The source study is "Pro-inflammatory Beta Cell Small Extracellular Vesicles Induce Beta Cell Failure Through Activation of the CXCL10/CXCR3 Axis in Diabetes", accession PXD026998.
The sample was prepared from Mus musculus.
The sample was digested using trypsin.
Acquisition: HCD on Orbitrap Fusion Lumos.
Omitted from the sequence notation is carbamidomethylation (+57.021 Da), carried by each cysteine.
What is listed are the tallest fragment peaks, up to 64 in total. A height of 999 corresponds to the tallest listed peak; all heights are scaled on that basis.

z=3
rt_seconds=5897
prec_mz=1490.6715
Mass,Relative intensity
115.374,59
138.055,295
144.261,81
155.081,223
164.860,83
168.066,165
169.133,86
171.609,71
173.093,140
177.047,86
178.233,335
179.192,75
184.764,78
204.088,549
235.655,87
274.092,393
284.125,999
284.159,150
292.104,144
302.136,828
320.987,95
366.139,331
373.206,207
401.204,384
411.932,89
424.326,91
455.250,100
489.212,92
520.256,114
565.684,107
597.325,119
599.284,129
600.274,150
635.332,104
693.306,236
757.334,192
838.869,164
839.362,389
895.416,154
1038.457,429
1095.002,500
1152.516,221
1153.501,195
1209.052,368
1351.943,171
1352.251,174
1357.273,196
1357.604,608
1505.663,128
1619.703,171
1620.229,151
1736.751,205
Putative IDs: {"ATEVPVSWESFNNGDCFILDLGNDIYQWCGSSSNRFER": "90%"}
Elemental formula: C195H281N53O65S2; Calculated mass: 4468.9753 Da; Mass error: +3.9 ppm; Intensity explained: 47%; Bonds covered: 14 of 37; Taxon: Bos taurus
Interpreted peaks: y9++ (520.256); y10++ +C (600.274); y11++ +W (693.306); y12++ +Q (757.334); y13++ +Y (838.869); y14++ +I (895.416); y17++ +GND (1038.457); y18++ +L (1095.002); y19++ +D (1152.516); y20++ +L (1209.052); b2 +AT (173.093); b3 +E (302.136); b4 +V (401.204); b6 +PV (597.325); b2-H2O (155.081); b3-H2O (284.125); internal PVS (284.159); internal PVSWE (599.284)